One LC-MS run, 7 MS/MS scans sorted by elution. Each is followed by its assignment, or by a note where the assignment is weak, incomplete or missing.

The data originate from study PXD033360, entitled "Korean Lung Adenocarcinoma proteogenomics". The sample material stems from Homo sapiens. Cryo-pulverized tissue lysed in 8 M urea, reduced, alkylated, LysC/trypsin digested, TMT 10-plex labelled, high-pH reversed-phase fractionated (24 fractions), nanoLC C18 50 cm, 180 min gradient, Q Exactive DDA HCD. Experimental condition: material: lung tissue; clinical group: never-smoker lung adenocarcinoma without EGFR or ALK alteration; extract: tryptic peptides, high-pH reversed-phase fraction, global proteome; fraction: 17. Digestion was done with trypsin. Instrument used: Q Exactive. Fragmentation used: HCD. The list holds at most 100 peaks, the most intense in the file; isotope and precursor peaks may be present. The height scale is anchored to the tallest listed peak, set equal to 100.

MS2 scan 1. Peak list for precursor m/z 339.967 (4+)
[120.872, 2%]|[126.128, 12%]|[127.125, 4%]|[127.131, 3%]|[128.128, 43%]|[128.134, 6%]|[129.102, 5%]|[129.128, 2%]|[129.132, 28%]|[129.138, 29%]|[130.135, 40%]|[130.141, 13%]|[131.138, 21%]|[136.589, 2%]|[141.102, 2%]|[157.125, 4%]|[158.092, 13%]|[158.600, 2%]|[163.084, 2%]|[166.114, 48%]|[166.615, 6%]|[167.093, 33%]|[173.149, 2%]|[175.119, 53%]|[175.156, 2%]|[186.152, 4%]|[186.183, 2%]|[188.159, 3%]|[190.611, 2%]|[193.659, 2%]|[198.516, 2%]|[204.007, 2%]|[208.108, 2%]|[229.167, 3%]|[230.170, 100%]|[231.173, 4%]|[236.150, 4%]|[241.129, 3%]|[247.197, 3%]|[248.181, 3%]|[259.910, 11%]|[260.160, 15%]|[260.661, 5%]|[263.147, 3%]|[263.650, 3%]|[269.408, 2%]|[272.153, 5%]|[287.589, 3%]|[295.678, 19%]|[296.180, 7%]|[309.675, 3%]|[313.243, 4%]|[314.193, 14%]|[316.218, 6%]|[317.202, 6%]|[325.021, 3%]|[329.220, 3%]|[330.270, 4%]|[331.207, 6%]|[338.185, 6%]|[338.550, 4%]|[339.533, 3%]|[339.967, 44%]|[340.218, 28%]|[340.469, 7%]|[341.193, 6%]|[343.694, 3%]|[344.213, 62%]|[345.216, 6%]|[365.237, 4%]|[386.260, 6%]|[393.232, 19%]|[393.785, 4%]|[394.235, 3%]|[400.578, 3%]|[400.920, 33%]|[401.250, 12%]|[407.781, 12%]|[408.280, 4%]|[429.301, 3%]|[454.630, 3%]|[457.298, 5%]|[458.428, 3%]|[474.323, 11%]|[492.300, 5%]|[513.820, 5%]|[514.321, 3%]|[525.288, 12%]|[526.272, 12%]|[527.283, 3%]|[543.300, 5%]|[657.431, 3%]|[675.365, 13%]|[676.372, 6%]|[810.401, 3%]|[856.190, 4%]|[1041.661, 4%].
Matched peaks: tag reporter = 126.128, tag reporter = 127.125, tag reporter = 127.131, tag reporter = 128.128, tag reporter = 128.134, tag reporter = 129.128, tag reporter = 129.132, tag reporter = 129.138, tag reporter = 130.135, tag reporter = 130.141, tag reporter = 131.138, y1-NH3 = 158.092, y2++ = 166.114, y2++ M+1 = 166.615, y1 = 175.119, whole tag = 230.170, whole tag M+1 = 231.173, y4-H2O++ = 263.147, y4++ = 272.153, y2-NH3 = 314.193, a1 = 316.218, precursor++++ = 339.967, precursor++++ M+1 = 340.218, precursor++++ M+2 = 340.469, b1 = 344.213, b1 M+1 = 345.216, b3++ = 407.781, b3++ M+1 = 408.280, a2 = 429.301, b2 = 457.298, b5++ = 513.820, b5++ M+1 = 514.321, y4-H2O = 525.288, y4-NH3 = 526.272, y4 = 543.300
Proposed peptide: (tmt)-NLK(tmt)PDRR
Match confidence: probable, 85%

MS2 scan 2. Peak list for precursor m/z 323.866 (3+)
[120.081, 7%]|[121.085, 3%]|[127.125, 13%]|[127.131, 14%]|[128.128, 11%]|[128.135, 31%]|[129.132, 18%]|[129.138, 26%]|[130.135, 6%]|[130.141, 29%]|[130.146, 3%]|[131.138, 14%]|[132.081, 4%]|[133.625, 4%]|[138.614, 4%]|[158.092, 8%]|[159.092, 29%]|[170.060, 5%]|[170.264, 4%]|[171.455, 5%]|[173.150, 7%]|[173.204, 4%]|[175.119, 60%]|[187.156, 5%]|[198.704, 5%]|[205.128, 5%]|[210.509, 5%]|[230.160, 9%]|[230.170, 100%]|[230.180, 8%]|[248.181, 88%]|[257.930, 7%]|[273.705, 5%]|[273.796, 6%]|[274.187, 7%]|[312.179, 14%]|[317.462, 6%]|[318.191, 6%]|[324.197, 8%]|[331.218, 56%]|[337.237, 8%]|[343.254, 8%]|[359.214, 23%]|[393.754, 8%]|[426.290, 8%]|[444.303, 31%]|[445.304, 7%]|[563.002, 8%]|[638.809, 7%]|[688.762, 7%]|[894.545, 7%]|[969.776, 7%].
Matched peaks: -
Proposed peptide: no reliable match

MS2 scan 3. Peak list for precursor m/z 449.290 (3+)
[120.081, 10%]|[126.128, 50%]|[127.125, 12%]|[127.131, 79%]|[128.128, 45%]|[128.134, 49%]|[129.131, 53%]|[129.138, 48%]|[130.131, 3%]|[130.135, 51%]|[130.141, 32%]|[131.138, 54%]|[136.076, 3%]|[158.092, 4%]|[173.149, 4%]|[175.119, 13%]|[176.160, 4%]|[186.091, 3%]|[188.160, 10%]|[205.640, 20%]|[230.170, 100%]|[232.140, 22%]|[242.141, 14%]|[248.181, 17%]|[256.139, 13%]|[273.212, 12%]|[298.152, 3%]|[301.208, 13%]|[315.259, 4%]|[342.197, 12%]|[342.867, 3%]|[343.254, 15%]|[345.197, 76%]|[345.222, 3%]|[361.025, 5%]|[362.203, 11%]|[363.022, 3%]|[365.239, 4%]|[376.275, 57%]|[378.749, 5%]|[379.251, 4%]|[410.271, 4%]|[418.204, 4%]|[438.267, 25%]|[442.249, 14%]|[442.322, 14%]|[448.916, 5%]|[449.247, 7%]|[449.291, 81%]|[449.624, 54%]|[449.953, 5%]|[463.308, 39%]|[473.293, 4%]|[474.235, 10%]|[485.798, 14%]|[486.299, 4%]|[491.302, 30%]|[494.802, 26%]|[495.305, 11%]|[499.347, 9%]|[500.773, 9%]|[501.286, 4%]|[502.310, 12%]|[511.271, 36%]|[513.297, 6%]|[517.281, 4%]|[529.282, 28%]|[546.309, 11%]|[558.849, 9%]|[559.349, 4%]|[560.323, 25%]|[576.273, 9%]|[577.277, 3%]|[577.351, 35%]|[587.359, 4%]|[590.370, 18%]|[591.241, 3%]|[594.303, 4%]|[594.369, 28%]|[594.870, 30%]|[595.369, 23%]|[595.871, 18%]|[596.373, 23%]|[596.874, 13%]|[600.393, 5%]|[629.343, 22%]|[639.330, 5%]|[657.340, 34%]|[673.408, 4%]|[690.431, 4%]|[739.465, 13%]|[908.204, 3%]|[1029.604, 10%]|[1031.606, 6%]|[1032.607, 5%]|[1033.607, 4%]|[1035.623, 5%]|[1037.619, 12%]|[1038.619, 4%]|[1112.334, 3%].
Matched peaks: tag reporter = 126.128, tag reporter = 127.125, tag reporter = 127.131, tag reporter = 128.128, tag reporter = 128.134, tag reporter = 129.131, tag reporter = 129.138, tag reporter = 130.131, tag reporter = 130.135, tag reporter = 130.141, tag reporter = 131.138, whole tag = 230.170, a1 = 315.259, b1 = 343.254, y1 = 376.275, b5++ = 378.749, b5++ M+1 = 379.251, b2 = 442.322, precursor+++ = 449.291, precursor+++ M+1 = 449.624, y2-H2O = 473.293, b7++ = 485.798, b7++ M+1 = 486.299, y2 = 491.302, b3 = 499.347, y7++ = 502.310, y3 = 590.370, b4 = 600.393, b5-NH3 = 739.465
Proposed peptide: (tmt)-IVGTRVDK(tmt)
Match confidence: probable, 95%

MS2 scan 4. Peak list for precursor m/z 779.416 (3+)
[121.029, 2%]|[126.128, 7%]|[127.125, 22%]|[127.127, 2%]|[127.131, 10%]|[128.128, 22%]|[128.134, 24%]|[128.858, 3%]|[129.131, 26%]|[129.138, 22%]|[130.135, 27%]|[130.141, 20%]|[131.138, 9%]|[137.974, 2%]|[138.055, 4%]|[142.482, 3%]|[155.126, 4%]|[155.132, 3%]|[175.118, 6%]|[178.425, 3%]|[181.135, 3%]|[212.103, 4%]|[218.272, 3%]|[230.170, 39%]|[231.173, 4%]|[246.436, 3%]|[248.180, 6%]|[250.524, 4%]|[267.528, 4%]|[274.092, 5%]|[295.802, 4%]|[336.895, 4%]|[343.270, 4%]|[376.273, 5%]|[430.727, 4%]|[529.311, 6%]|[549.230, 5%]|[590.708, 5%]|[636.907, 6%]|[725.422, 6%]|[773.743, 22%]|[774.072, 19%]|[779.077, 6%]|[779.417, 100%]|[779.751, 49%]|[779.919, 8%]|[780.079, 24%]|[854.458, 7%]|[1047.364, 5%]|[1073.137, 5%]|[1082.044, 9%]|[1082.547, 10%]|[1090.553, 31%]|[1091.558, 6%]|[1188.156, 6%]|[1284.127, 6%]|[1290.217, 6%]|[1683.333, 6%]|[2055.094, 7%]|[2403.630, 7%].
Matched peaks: -
Proposed peptide: none found

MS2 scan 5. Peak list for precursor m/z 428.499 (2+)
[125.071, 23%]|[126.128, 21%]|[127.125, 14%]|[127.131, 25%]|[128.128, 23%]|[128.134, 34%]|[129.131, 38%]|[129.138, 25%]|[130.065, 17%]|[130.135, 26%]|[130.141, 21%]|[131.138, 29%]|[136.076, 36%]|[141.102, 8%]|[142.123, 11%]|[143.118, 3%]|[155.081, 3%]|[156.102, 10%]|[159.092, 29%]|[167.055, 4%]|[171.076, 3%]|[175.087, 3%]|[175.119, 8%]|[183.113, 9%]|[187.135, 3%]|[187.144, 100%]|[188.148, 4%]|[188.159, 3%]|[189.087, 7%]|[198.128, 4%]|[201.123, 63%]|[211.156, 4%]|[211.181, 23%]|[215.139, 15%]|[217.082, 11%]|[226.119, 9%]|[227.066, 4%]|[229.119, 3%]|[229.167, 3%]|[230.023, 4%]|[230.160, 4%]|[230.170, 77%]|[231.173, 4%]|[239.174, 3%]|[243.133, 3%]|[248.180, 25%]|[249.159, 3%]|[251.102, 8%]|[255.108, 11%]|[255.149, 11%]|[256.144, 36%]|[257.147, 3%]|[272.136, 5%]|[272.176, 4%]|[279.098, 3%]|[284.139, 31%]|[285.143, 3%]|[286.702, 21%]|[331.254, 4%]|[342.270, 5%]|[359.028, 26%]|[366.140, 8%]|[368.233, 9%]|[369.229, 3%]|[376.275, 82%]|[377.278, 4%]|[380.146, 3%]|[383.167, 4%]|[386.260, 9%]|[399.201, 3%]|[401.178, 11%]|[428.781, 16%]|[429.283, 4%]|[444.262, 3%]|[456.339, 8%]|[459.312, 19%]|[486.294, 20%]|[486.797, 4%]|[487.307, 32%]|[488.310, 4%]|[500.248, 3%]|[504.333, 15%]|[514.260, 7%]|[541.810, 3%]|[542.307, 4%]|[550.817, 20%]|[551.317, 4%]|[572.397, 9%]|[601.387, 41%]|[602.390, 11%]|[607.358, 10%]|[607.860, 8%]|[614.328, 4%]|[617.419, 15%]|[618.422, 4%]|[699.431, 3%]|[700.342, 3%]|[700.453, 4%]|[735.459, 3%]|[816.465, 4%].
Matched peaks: -
Proposed peptide: not identified

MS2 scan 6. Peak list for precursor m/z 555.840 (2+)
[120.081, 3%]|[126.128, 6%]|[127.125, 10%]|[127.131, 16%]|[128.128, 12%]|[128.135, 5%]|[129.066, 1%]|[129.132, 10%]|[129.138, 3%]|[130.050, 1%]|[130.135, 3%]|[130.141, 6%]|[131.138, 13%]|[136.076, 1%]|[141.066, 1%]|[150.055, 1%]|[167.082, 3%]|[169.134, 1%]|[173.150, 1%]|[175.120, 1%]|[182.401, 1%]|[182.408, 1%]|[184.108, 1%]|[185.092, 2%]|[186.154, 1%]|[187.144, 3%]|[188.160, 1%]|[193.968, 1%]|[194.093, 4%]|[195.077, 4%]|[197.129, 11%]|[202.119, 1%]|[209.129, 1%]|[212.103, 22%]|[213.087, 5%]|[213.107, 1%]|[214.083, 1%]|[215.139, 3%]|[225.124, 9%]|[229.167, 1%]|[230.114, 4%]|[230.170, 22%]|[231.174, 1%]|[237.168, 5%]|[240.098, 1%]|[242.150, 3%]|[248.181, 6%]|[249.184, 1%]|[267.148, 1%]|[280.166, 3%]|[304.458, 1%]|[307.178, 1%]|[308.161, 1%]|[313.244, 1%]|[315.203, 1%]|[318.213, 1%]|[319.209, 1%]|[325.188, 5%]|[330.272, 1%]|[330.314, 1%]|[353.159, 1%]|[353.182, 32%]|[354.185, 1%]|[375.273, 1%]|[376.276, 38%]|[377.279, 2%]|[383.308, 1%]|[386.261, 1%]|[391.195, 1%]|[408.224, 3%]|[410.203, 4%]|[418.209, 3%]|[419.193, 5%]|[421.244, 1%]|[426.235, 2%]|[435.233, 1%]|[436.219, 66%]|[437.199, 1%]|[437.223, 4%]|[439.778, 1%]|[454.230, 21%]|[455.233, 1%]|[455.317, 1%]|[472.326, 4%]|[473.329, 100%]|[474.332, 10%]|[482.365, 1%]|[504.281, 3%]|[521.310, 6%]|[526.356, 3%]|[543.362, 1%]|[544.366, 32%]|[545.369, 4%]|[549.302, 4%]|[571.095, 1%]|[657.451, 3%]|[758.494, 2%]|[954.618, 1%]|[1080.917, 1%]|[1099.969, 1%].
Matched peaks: -
Proposed peptide: no peptide assigned

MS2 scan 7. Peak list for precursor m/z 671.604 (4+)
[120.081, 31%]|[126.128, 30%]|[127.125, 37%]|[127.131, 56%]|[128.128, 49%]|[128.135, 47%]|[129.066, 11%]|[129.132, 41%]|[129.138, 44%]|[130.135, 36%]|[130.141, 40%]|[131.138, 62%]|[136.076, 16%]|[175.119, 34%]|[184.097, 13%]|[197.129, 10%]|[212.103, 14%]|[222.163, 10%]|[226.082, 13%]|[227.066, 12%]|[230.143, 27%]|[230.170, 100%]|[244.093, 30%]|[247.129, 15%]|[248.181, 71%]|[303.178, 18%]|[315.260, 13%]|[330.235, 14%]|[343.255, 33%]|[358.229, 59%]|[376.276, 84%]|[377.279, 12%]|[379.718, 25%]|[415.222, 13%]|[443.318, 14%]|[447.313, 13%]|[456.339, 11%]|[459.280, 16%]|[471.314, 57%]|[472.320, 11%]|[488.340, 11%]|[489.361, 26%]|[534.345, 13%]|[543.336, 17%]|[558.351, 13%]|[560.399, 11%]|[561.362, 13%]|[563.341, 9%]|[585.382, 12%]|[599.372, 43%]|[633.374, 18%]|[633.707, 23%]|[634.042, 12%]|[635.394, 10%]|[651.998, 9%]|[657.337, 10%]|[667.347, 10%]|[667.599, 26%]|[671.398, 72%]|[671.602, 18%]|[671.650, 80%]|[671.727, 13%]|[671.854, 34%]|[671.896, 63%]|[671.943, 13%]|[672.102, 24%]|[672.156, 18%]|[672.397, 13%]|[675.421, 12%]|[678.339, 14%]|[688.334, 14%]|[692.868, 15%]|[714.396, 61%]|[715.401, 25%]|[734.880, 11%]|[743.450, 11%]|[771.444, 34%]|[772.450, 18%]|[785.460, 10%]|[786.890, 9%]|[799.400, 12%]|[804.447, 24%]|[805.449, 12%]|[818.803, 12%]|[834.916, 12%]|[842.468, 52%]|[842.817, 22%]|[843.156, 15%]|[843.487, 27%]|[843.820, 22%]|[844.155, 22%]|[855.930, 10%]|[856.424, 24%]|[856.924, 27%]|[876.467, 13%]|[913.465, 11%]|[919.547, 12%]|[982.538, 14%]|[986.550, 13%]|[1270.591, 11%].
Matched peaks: tag reporter = 126.128, tag reporter = 127.125, tag reporter = 127.131, tag reporter = 128.128, tag reporter = 128.135, tag reporter = 129.132, tag reporter = 129.138, tag reporter = 130.135, tag reporter = 130.141, tag reporter = 131.138, y1 = 175.119, y3++ = 230.143, whole tag = 230.170, y2 = 303.178, a1 = 330.235, b1 = 358.229, y6++ = 379.718, y10+++ = 415.222, a2 = 443.318, y3 = 459.280, b2 = 471.314, b2 M+1 = 472.320, b3 = 599.372, y16+++ = 657.337, precursor-NH3++++ = 667.347, precursor-NH3++++ M+1 = 667.599, precursor++++ = 671.602, precursor++++ M+1 = 671.854, precursor++++ M+2 = 672.102, y11-NH3++ = 678.339, b4 = 714.396, b4 M+1 = 715.401, y12-NH3++ = 734.880, y13-NH3++ = 799.400, y14-H2O++ = 855.930, y14-NH3++ = 856.424, y14-NH3++ M+1 = 856.924
Proposed peptide: (tmt)-QIQDQLNELEERAEALDRQR
Match confidence: confident, 98%